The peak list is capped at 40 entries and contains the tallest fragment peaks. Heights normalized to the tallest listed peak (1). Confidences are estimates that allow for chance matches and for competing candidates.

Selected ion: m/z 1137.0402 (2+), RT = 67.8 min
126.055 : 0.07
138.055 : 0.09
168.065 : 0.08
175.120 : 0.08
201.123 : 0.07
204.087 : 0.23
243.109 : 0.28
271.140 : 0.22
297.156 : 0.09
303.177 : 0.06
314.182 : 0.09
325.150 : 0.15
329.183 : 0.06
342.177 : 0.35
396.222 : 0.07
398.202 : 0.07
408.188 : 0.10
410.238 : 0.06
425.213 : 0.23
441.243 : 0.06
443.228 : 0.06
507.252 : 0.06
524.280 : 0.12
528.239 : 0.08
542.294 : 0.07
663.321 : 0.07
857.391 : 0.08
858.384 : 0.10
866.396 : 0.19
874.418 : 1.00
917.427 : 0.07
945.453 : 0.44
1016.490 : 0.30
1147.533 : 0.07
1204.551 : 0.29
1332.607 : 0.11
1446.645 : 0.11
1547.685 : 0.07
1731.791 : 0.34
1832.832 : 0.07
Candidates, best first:
1. VNGAVTPSTNQGMGAPNSC[Propionamide]LQR: moderate
Measured neutral mass: 2272.066 Da
Fragment assignments: y1 at 175.12, VT internal at 201.12, NQ internal at 243.11, b3 at 271.14, y2 at 303.18, a4 at 314.18, b4-NH3 at 325.15, GAVT internal at 329.18, b4 at 342.18, b5 at 441.24, b6-H2O at 524.28, PSTNQ internal at 528.24, b6 at 542.29, y16-H2O++ at 857.39, y16++ at 866.40, y9 at 1016.49, y10 at 1147.53, y11 at 1204.55, y12 at 1332.61, y13 at 1446.65, y14 at 1547.69, y16 at 1731.79, y17 at 1832.83

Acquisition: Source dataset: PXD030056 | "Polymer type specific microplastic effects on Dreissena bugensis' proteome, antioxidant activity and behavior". Source organism: Dreissena rostriformis bugensis. Conditions of this sample: material: digestive gland. Proteolytic enzyme: trypsin. The instrument used was Q Exactive HF-X.